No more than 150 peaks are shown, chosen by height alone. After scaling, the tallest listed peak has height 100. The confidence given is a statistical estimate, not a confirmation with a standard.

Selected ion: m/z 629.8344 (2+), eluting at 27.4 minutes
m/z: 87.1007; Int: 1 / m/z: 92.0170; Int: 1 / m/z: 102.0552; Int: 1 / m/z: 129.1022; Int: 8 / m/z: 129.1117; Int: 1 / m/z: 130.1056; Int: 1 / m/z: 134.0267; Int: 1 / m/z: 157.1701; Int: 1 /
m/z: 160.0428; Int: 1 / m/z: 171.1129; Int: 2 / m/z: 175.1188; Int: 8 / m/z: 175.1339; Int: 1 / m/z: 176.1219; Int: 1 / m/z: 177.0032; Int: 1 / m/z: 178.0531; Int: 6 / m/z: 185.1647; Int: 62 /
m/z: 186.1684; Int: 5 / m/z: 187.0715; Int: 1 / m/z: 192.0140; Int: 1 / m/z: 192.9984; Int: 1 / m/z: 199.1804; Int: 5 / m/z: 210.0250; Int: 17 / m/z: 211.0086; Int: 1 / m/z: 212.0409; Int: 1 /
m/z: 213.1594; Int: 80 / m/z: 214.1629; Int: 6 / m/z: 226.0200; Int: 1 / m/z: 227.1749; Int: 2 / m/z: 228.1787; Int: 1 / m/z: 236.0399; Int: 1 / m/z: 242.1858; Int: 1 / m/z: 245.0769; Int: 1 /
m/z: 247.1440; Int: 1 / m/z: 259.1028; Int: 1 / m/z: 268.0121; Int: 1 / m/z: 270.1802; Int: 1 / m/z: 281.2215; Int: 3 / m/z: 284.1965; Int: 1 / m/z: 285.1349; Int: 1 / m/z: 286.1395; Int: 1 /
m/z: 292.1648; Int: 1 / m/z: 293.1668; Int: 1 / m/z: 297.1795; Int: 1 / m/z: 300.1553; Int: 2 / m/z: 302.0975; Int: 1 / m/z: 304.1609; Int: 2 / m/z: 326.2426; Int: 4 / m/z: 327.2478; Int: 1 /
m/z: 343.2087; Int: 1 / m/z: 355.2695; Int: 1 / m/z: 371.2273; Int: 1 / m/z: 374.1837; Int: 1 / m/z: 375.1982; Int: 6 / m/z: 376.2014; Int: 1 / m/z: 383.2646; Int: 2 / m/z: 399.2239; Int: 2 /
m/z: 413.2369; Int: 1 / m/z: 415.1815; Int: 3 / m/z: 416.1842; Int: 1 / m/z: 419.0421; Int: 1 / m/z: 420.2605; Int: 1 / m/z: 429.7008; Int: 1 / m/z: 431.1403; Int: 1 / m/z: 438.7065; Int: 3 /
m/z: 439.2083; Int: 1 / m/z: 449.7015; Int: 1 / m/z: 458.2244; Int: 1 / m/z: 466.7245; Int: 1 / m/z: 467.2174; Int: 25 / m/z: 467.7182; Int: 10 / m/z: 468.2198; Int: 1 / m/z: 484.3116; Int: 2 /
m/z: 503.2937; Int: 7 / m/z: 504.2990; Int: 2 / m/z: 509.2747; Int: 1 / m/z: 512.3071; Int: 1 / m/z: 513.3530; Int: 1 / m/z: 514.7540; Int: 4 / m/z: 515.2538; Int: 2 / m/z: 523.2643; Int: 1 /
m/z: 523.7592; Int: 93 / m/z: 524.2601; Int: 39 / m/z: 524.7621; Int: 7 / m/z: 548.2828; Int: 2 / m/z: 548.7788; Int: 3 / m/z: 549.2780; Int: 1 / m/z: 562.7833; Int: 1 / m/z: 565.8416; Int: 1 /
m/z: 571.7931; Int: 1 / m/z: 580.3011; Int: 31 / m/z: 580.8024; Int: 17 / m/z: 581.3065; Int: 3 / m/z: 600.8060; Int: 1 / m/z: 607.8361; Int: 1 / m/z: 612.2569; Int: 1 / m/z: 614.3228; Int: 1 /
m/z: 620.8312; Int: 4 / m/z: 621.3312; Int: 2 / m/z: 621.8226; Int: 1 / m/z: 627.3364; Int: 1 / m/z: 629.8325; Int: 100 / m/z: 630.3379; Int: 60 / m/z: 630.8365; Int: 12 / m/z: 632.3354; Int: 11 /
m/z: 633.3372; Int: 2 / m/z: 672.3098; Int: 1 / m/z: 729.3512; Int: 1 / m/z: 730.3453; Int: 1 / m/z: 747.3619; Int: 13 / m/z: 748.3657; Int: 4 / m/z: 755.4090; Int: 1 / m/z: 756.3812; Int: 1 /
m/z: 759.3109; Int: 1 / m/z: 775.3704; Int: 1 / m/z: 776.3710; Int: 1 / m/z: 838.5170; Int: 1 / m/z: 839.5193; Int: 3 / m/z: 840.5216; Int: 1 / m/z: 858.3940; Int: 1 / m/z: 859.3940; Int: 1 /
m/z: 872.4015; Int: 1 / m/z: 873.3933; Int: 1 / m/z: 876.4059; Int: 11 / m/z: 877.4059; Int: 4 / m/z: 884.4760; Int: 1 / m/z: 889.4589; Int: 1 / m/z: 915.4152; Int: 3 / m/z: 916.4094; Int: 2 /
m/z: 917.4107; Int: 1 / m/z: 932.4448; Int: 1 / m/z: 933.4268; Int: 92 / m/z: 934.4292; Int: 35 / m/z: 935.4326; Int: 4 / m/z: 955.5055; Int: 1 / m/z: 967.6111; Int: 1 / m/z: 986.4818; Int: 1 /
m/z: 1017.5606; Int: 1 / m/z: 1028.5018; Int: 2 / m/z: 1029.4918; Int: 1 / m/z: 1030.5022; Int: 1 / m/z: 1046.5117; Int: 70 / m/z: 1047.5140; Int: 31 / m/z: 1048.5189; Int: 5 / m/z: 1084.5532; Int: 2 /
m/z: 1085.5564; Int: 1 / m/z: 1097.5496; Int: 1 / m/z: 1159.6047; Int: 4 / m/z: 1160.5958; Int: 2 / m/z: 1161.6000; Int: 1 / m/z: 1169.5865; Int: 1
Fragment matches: 102.0552 imm. E, 129.1117 imm. R, 171.1129 internal-IG, 175.1188 y1, 176.1219 y1 13C, 185.1647 a2, 186.1684 a2 13C, 187.0715 internal-GE, 199.1804 internal-LI-CO, 213.1594 b2, 214.1629 b2 13C, 227.1749 internal-LI, 228.1787 internal-LI 13C, 245.0769 internal-EN(+0.98), 284.1965 internal-LIG, 300.1553 internal-IGE, 302.0975 internal-GEN(+0.98), 304.1609 y2, 326.2426 b3, 327.2478 b3 13C, 355.2695 a4, 374.1837 y6++, 375.1982 y3, 376.2014 y3 13C, 383.2646 b4, 413.2369 internal-LIGE, 415.1815 internal-IGEN(+0.98), 416.1842 internal-IGEN(+0.98) 13C, 429.7008 y7-H2O++, 431.1403 internal-GEN(+0.98)E, 438.7065 y7++, 439.2083 y7++ 13C, 458.2244 internal-EKAE, 467.2174 y8++, 467.7182 y8++ 13C, 468.2198 y8++ 13C2, 484.3116 a5, 503.2937 y4, 504.2990 y4 13C, 512.3071 b5, 514.7540 y9-H2O++, 515.2538 y9-H2O++ 13C, 523.7592 y9++, 524.2601 y9++ 13C, 524.7621 y9++ 13C2, 571.7931 y10-NH3++, 580.3011 y10++, 580.8024 y10++ 13C, 581.3065 y10++ 13C2, 614.3228 y5-H2O, 620.8312 precursor-H2O++, 621.3312 precursor-H2O++ 13C, 627.3364 b6, 629.8325 precursor++, 630.3379 precursor++ 13C, 630.8365 precursor++ 13C2, 632.3354 y5, 633.3372 y5 13C, 729.3512 y6-H2O, 747.3619 y6, 748.3657 y6 13C, 756.3812 b7, 858.3940 y7-H2O, 859.3940 y7-H2O 13C, 876.4059 y7, 877.4059 y7 13C, 884.4760 b8, 915.4152 y8-H2O, 933.4268 y8, 934.4292 y8 13C, 935.4326 y8 13C2, 955.5055 b9, 1028.5018 y9-H2O, 1029.4918 y9-NH3, 1030.5022 y9-NH3 13C, 1046.5117 y9, 1047.5140 y9 13C, 1048.5189 y9 13C2, 1084.5532 b10, 1085.5564 b10 13C, 1159.6047 y10
Assignment: VLIGEN(+0.98)EKAER
Estimated confidence: confident
PTMs: deamidation on N6 | Bonds covered: 10 of 10 | Protein match: Double-stranded RNA-specific adenosine deaminase (ADAR, P55265) | Location: 791-801 | Organism: Homo sapiens | Observed mass: 1257.654 Da

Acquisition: The sample analysed here came from Homo sapiens. Sample conditions: strain: HEK-293T; material: cells. Digestion: trypsin. The spectra come from Q Exactive, and fragmentation was by HCD.